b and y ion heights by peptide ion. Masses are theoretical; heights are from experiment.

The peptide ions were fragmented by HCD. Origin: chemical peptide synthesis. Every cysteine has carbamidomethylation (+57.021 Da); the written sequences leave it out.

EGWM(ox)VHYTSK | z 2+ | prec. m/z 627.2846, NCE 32
147.113 410 y1+
187.071 70 b2+
234.145 559 y2+
318.161 30 y5++
335.193 569 y3+
367.695 20 y6++
373.151 160 b3+
441.213 140 y7++
460.192 20 b7++
498.256 809 y4+
520.186 140 b4+
534.253 250 y8++
562.763 270 y9++
619.254 50 b5+
635.315 999 y5+
734.383 639 y6+
756.313 100 b6+
881.419 420 y7+
919.377 80 b7+
1020.424 30 b8+
1067.498 60 y8+
1107.456 40 b9+
1124.519 40 y9+

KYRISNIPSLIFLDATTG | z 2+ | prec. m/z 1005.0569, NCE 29
177.087 150 y2+
278.135 120 y3+
292.166 20 b2+
349.172 30 y4+
448.267 70 b3+
464.199 60 y5+
561.351 40 b4+
577.283 90 y6+
586.843 500 b10++
643.385 669 b11++
648.383 30 b5+
716.919 649 b12++
724.351 160 y7+
762.426 180 b6+
773.461 420 b13++
830.975 939 b14++
837.435 50 y8+
859.478 20 y16++
866.493 599 b15++
875.510 999 b7+
917.017 500 b16++
967.541 190 b17++
972.562 70 b8+
1059.595 70 b9+
1134.604 150 y11+
1172.679 240 b10+
1285.763 360 b11+
1432.831 80 b12+

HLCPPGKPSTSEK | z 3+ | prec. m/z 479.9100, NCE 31
147.113 170 y1+
251.150 300 b2+
254.620 30 b4++
276.155 30 y2+
324.664 450 y6++
363.187 60 y3+
388.711 30 y7++
395.705 10 b7++
411.181 440 b3+
444.231 20 b8++
464.235 70 y4+
465.748 80 y9++
487.747 10 b9++
508.234 100 b4+
514.275 360 y10++
538.271 10 b10++
551.267 150 y5+
581.787 30 b11++
594.290 210 y11++
605.286 40 b5+
646.309 60 b12++
648.320 999 y6+
650.832 60 y12++
662.308 320 b6+
776.415 20 y7+
790.403 70 b7+
833.436 70 y8+
930.489 90 y9+
1027.542 70 y10+

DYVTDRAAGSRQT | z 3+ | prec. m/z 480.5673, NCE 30
279.098 140 b2+
423.731 150 y8++
481.244 110 y9++
531.768 709 y10++
548.279 40 y5+
581.302 999 y11++
619.316 20 y6+
662.834 10 y12++
690.353 20 y7+

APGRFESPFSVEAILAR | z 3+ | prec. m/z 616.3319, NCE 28
169.097 30 b2+
175.119 70 y1+
246.156 130 y2+
359.240 230 y3+
373.185 60 b7++
386.240 30 y7++
421.711 230 b8++
472.324 330 y4+
495.246 140 b9++
538.762 230 b10++
543.361 679 y5+
551.816 100 y10++
588.296 90 b11++
595.332 20 y11++
652.817 200 b12++
658.331 80 b6+
672.404 999 y6+
688.336 90 b13++
744.878 10 b14++
745.363 300 b7+
771.472 270 y7+
839.949 70 y15++
858.504 480 y8+
888.476 40 y16++
989.484 170 b9+
1005.573 90 y9+
1076.516 140 b10+
1102.625 30 y10+
1175.584 50 b11+

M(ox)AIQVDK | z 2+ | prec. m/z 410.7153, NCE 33
147.113 999 y1+
219.080 619 b2+
262.140 888 y2+
361.208 634 y3+
489.267 761 y4+
602.351 602 y5+
673.388 380 y6+

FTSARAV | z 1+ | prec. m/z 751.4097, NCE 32
249.123 170 b2+
336.155 130 b3+
345.224 90 y3+
407.193 130 b4+
416.262 140 y4+
503.294 100 y5+
563.294 999 b5+
634.331 290 b6+

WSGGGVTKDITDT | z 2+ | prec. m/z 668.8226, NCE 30
120.066 579 y1+
235.092 599 y2+
274.119 729 b2+
336.140 200 y3+
544.251 140 b6+
609.293 120 b12++
645.299 90 b7+
692.346 230 y6+
773.394 150 b8+
793.394 480 y7+
888.421 250 b9+
892.462 120 y8+
949.484 170 y9+
1001.505 460 b10+
1006.505 240 y10+
1063.527 999 y11+
1102.553 220 b11+
1150.559 719 y12+
1217.580 150 b12+

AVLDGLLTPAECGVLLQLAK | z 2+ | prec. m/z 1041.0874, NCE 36
147.113 180 y1+
171.113 959 b2+
218.150 300 y2+
284.197 589 b3+
331.234 370 y3+
399.224 659 b4+
456.245 659 b5+
459.293 450 y4+
569.329 420 b6+
572.377 629 y5+
649.860 110 y12++
682.413 50 b7+
685.461 659 y6+
783.461 30 b8+
784.529 70 y7+
841.551 160 y8+
1001.581 240 y9+
1130.624 160 y10+
1201.661 110 y11+
1298.714 999 y12+
1399.761 300 y13+
1512.845 120 y14+

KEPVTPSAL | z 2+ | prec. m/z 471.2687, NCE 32
132.102 999 y1+
203.139 450 y2+
258.145 210 b2+
278.160 60 b5++
290.171 60 y3+
355.198 50 b3+
370.203 30 b7++
387.224 470 y4+
454.266 340 b4+
488.271 170 y5+
555.314 779 b5+
684.393 60 y7+
739.398 340 b7+
810.436 420 b8+

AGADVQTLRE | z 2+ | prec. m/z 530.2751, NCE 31
129.066 240 b2+
200.103 200 b3+
304.162 150 y2+
315.130 360 b4+
373.214 50 y6++
414.198 140 b5+
417.246 130 y3+
494.757 40 y9++
518.293 569 y4+
542.257 30 b6+
646.352 999 y5+
745.420 390 y6+
860.447 460 y7+
931.484 110 y8+
988.506 100 y9+